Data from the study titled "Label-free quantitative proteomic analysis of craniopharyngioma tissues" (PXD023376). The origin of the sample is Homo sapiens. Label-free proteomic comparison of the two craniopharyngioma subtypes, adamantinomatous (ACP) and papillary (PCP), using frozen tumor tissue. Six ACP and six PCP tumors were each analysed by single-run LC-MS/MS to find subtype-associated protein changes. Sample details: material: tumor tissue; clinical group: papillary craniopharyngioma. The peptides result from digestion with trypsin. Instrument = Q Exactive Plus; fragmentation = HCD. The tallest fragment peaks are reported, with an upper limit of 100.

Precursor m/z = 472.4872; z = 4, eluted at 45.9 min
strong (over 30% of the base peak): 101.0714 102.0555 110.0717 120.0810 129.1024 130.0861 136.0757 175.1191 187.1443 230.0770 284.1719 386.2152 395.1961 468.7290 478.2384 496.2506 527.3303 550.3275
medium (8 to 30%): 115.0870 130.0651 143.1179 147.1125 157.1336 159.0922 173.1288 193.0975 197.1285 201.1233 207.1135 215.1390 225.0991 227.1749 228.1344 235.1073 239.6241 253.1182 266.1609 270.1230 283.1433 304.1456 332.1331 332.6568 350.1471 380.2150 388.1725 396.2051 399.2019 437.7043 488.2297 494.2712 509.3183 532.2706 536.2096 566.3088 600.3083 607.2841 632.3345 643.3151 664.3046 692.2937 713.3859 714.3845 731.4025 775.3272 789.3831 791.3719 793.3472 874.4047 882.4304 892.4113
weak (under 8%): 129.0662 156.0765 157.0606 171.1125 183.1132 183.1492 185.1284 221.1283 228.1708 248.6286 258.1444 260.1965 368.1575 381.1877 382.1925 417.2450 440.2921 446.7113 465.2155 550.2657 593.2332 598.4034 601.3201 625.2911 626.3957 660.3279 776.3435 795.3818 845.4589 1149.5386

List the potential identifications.
VPGHEDGVTISGLEPDHK
Confidence: 99%

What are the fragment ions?
102.0555 [imm(E)] | 110.0717 [imm(H)] | 129.1024 [y1-H2O] | 130.0861 [y1-NH3] | 147.1125 [y1] | 197.1285 [b2] | 239.6241 [y4-H2O^2+] | 248.6286 [y4^2+] | 258.1444 [GVT internal] | 266.1609 [y2-H2O] | 284.1719 [y2] | 304.1456 [y5-H2O^2+] | 350.1471 [PDH internal] | 381.1877 [y3-H2O] | 399.2019 [y3] | 437.7043 [b9-H2O^2+] | 446.7113 [b9^2+] | 478.2384 [y4-H2O] | 496.2506 [y4] | 536.2096 [PGHED internal] | 593.2332 [PGHEDG internal] | 607.2841 [y5-H2O] | 625.2911 [y5] | 664.3046 [a7] | 692.2937 [b7] | 791.3719 [b8] | 874.4047 [b9-H2O] | 882.4304 [y8] | 892.4113 [b9] | 1149.5386 [b12]

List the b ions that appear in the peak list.
b2, b7, b8, b9 and b12.